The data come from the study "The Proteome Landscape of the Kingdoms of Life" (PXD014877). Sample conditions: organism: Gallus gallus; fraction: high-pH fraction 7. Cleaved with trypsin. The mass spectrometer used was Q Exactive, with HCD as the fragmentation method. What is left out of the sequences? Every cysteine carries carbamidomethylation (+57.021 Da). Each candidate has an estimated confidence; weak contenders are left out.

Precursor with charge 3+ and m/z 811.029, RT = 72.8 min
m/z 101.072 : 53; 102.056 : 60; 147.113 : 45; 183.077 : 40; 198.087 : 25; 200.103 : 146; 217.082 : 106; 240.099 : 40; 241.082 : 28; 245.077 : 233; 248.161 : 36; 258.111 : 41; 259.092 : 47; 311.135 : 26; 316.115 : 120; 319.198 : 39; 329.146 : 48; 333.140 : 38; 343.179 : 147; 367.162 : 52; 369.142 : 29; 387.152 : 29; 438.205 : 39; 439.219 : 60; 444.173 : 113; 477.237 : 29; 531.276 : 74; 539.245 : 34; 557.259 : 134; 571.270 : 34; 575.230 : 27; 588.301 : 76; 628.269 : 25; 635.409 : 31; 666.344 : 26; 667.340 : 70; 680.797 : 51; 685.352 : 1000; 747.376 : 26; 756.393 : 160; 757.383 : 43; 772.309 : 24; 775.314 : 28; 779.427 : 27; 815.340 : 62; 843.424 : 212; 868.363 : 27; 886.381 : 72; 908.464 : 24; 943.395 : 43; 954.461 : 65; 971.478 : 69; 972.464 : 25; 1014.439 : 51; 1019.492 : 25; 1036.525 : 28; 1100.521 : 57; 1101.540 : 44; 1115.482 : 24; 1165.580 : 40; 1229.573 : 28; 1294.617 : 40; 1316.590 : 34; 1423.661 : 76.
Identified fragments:
mz,ion
147.113,y1+
248.161,y2+
319.198,y3+
531.276,y5+
588.301,y6+
685.352,y7+
343.179,y7++
756.393,y8+
843.424,y9+
971.478,y10+
1100.521,y11+
1229.573,y12+
1316.590,y13+
245.077,b2+
316.115,b3+
444.173,b4+
557.259,b5+
815.340,b7+
886.381,b8+
943.395,b9+
1014.439,b10+
1115.482,b11+
571.270,y6-NH3+
667.340,y7-H2O+
954.461,y10-NH3+
477.237,y10-H2O++
539.245,b5-H2O+
868.363,b8-H2O+
217.082,a2+
200.103,int AQ
240.099,int EQ-H2O
241.082,int EE-H2O
258.111,int EQ
259.092,int EE
311.135,int EAQ-H2O
329.146,int EAQ
367.162,int PGPD
369.142,int EEQ-H2O
387.152,int EEQ
101.072,imm(Q)
102.056,imm(E)
Candidate: DEAQLEEAGATSEEQSAPGPDATK - 99%
Calculated mass: 2430.0670 Da | Share of listed intensity explained: 82% | Protein match: Ankyrin repeat and MYND domain-containing protein 2 (ANKMY2, Q5ZMD2) | Residues: 385-408 | Protein's organism: Gallus gallus | Residues the ladder does not order: D1-E2, P20-D21